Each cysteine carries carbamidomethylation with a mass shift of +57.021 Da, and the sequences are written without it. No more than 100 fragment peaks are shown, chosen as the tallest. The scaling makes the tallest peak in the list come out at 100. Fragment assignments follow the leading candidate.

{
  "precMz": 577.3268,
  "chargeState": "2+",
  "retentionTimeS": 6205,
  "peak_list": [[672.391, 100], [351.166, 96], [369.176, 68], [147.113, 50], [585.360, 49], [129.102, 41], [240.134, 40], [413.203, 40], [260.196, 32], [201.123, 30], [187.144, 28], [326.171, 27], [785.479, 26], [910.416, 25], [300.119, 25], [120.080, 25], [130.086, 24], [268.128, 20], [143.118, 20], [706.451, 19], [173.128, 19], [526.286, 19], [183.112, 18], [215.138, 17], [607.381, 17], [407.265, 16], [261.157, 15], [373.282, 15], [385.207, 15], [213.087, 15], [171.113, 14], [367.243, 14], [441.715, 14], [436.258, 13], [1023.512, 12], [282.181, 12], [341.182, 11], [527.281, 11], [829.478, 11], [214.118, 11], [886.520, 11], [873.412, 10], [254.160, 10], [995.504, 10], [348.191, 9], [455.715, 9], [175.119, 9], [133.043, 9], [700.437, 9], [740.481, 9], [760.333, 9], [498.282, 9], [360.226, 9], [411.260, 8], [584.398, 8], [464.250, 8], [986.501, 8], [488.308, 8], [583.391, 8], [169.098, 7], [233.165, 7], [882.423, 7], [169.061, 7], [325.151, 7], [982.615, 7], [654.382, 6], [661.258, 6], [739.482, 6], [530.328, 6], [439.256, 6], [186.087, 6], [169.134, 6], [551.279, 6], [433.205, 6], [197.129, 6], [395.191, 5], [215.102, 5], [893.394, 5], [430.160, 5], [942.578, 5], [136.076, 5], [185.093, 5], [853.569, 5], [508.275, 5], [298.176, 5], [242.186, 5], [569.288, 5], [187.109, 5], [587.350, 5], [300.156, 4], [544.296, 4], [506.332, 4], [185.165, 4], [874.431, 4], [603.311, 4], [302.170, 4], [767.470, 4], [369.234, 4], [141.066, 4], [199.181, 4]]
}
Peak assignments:
  147.113 y1 +K
  260.196 y2 +I
  373.282 y3 +L
  488.308 y4 +D
  585.360 y5 +P
  672.391 y6 +S
  785.479 y7 +L
  886.520 y8 +T
  169.061 b2 +[Gln->pyro-Glu]-QG
  268.128 b3 +V
  369.176 b4 +T
  569.288 b6 +LS
  129.102 y1-H2O
  130.086 y1-NH3
  242.186 y2-H2O
  654.382 y6-H2O
  767.470 y7-H2O
  351.166 b4-H2O
  464.250 b5-H2O
  551.279 b6-H2O
  141.066 a2
  240.134 a3
  341.182 a4
  298.176 LSP internal
  300.119 SPD internal
  302.170 TLS internal
  326.171 PDL internal
  413.203 LSPD internal
  439.256 PDLI internal
Interpretation: [Gln->pyro-Glu]-QGVTLSPDLIK
Conf.: very strong, 99%
PTMs: cyclisation to pyroglutamate on the N-terminus
Molecular formula: C52H88N12O17
Calculated monoisotopic mass: 1152.6390 Da
Error: +0.0 ppm
Share of listed intensity explained: 51%
Cleavages seen: 9 of 10
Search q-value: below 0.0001
From protein: ABC transporter, periplasmic substrate-binding protein (Rmet_1211, Q1LP29)
Position in protein: 306-316
Species: Cupriavidus metallidurans
Neutral mass: 1152.639 Da
Stretches of unproven order: Q1-G2

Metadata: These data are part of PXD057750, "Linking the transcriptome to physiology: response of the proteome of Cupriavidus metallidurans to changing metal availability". The analysed material came from Cupriavidus metallidurans CH34. Digestion of the proteins employed trypsin. The spectra come from Orbitrap Exploris 480, and fragmentation was by HCD.